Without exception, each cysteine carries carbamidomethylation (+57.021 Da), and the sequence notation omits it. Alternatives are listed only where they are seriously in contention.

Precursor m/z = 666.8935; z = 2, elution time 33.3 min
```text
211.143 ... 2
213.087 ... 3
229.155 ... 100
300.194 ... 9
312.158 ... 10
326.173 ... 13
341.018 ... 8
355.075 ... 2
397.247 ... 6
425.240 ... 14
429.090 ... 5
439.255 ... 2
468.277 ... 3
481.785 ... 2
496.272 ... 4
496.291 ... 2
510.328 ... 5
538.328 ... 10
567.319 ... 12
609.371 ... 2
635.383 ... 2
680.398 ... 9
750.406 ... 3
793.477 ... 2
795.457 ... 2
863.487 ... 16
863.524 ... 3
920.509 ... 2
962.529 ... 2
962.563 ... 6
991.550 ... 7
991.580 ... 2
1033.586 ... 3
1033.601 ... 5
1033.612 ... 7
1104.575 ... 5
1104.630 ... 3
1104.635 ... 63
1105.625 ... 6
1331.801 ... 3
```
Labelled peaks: y2+ (229.16) | b8+ (863.49) | b4+ (425.24) | b3+ (326.17) | y6-H2O+ (567.32) | b5+ (538.33) | int. PDV (312.16) | y7-H2O+ (680.40) | y3+ (300.19) | a4+ (397.25) | b9+ (962.56) | a5+ (510.33) | b10+ (1033.59) | int. PD (213.09) | b11+ (1104.63) | int. LPLD (439.26) | b6+ (635.38) | y8+ (795.46) | b2+ (211.14)
Peptide call: IPDVLPLDVAAPL
Certainty: 0.99
Other contenders: none close
Mods: none
Explained intensity: 62%
Bonds covered: 9 of 12
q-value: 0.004
Observed mass: 1331.772 Da
Peptide ends: one end was not made by the enzyme
Stretches of unproven order: I1-P2, L7-D8, P12-L13

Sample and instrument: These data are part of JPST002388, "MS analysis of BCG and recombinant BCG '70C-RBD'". The study checks expression of a recombinant fusion protein (MPB70 C-terminal region with the SARS-CoV-2 spike receptor-binding domain) in Mycobacterium bovis BCG. Culture filtrate and cell lysate of parental BCG and recombinant BCG 70C-RBD were separated by SDS-PAGE, and bands near 40 and 60 kDa were analysed by LC-MS/MS. Sample details: organism: Mycobacterium bovis BCG; medium: Sauton medium; extract: SDS-PAGE gel band, in-gel trypsin digest. The sample was digested using trypsin. The instrument was TripleTOF 5600.